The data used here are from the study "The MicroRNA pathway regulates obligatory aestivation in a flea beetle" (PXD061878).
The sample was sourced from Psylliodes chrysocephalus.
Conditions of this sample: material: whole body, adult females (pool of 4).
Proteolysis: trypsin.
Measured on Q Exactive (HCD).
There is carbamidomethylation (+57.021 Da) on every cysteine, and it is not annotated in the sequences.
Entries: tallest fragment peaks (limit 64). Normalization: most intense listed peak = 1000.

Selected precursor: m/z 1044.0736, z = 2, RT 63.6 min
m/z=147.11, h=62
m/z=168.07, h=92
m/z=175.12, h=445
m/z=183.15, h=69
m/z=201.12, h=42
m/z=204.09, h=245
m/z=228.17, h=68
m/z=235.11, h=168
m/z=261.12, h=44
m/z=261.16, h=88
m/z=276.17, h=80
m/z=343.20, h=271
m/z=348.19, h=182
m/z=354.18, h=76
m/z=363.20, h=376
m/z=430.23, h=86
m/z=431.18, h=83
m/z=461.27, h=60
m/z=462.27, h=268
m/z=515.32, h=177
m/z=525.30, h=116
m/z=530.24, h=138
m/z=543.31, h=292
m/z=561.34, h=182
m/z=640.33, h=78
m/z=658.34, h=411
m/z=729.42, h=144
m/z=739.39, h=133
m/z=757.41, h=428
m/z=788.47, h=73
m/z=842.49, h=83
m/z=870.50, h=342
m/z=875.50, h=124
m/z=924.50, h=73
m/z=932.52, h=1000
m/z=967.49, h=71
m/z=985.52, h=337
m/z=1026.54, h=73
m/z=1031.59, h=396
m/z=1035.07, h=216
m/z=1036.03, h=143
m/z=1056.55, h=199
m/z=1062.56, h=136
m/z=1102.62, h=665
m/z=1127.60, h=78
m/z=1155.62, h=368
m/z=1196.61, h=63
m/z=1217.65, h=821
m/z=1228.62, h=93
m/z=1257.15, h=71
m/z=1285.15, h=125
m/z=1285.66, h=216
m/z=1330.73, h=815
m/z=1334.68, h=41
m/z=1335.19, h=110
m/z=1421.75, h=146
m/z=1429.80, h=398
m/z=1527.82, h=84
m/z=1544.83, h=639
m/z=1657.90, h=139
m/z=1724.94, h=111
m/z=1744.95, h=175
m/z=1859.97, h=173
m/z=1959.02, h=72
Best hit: KVDSIDVLDAVGSNIVVSTR
Estimated confidence: 99%
PTMs: none
Chemical formula: C89H155N25O32
Theoretical neutral mass: 2086.1270 Da
Precursor mass error: +2.7 ppm
Protein: NADH-ubiquinone oxidoreductase 75 kDa subunit, mitochondrial (PSYICH_LOCUS8781, A0A9P0D0V9)
Protein positions: 256-275
Taxon: Psylliodes chrysocephalus
Residues the ladder does not order: N14-I15
Peaks accounted for:
| m/z | ion |
|---|---|
| 175.12 | y1 +R |
| 276.17 | y2 +T |
| 363.20 | y3 +S |
| 462.27 | y4 +V |
| 561.34 | y5 +V |
| 788.47 | y7 +NI |
| 875.50 | y8 +S |
| 932.52 | y9 +G |
| 1031.59 | y10 +V |
| 1102.62 | y11 +A |
| 1217.65 | y12 +D |
| 1330.73 | y13 +L |
| 1429.80 | y14 +V |
| 1544.83 | y15 +D |
| 1657.90 | y16 +I |
| 1744.95 | y17 +S |
| 1859.97 | y18 +D |
| 1959.02 | y19 +V |
| 228.17 | b2 +KV |
| 343.20 | b3 +D |
| 430.23 | b4 +S |
| 543.31 | b5 +I |
| 658.34 | b6 +D |
| 757.41 | b7 +V |
| 870.50 | b8 +L |
| 985.52 | b9 +D |
| 1056.55 | b10 +A |
| 1155.62 | b11 +V |
| 1724.94 | b17 |
| 525.30 | b5-H2O |
| 640.33 | b6-H2O |
| 739.39 | b7-H2O |
| 515.32 | a5 |
| 842.49 | a8 |
| 1035.07 | prec-H2O(2+) |
| 201.12 | internal SI |
| 431.18 | internal DSID |